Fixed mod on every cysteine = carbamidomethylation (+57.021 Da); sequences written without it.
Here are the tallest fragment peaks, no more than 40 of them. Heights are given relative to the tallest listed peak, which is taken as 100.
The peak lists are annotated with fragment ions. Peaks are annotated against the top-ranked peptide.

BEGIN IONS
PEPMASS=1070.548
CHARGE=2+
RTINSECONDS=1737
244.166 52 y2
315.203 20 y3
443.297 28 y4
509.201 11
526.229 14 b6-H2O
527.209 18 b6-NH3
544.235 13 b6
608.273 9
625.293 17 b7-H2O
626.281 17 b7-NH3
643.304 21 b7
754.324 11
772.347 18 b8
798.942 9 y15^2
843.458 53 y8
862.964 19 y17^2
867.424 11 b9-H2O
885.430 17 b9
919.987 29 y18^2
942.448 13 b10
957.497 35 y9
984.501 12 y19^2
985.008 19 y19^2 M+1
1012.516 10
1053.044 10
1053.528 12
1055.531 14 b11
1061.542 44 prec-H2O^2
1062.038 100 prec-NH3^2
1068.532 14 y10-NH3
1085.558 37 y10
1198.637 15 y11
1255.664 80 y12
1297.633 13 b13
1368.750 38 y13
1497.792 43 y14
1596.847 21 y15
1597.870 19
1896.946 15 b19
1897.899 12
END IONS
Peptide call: ATENGAVELGIQNPSTDKAPK (almost certain, 99%)
Mods: none
Molecular formula: C90H150N26O34
Bonds covered: 14 of 20
Order not fixed by the main ion series: A1-T2, G5-A6, P14-D17, P20-K21

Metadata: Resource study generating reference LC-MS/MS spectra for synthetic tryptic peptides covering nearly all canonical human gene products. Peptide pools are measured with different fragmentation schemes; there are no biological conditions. Conditions of this sample: run type: standard. The experiment used HCD for fragmentation. The sample consists of synthetic peptides.